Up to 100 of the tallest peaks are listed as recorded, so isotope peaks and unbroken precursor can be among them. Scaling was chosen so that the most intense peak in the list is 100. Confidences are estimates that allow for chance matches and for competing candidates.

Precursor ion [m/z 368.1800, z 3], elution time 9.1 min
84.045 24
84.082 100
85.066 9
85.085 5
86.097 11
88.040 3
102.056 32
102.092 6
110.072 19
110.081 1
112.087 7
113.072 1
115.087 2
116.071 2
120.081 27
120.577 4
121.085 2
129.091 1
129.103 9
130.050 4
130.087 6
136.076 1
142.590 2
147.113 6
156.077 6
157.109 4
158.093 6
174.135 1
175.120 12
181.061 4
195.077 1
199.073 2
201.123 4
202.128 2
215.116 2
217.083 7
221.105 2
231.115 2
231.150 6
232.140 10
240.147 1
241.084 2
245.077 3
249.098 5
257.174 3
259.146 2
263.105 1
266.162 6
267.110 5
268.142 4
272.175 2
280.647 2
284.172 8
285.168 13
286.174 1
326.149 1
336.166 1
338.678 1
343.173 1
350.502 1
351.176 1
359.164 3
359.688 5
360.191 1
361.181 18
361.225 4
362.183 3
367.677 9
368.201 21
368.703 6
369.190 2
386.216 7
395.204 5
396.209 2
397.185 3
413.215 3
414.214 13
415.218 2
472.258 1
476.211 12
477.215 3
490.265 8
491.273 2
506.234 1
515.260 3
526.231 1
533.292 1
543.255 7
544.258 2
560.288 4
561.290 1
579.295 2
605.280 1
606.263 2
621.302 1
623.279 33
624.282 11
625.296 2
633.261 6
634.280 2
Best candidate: RQEEFEHK [0.99]
Modifications: none
Elemental formula: C47H71N15O16
Calculated mass: 1101.5203 Da
Error: -1.9 ppm
Intensity explained: 52%
Backbone bonds with an ion: 6 of 7
Protein: Guanine nucleotide-binding protein-like 3-like protein (GNL3L, Q9NVN8)
Taxon: Homo sapiens
Fragment ions:
m/z 147.11: y1
m/z 284.17: y2
m/z 142.59: y2²⁺
m/z 413.22: y3
m/z 560.29: y4
m/z 280.65: y4²⁺
m/z 285.17: b2
m/z 414.21: b3
m/z 543.26: b4
m/z 129.10: y1-H2O
m/z 130.09: y1-NH3
m/z 266.16: y2-H2O
m/z 395.20: y3-H2O
m/z 336.17: y5-H2O²⁺
m/z 268.14: b2-NH3
m/z 397.19: b3-NH3
m/z 526.23: b4-NH3
m/z 257.17: a2
m/z 386.22: a3
m/z 515.26: a4
m/z 84.05: immonium E-H2O
m/z 84.08: immonium K-NH3
m/z 102.06: immonium E
m/z 110.07: immonium H
m/z 112.09: immonium R-NH3
m/z 120.08: immonium F
m/z 85.09: immonium K-NH3 M+1
m/z 121.09: immonium F M+1
m/z 286.17: b2 M+1
m/z 396.21: y3-H2O M+1
m/z 415.22: b3 M+1
m/z 544.26: b4 M+1
m/z 561.29: y4 M+1

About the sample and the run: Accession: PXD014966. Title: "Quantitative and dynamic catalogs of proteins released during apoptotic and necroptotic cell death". Species: Homo sapiens. The sample: treatment: vehicle (DMSO); time: 7 h; method: label-free. Proteins were digested with trypsin. Fragmentation = HCD.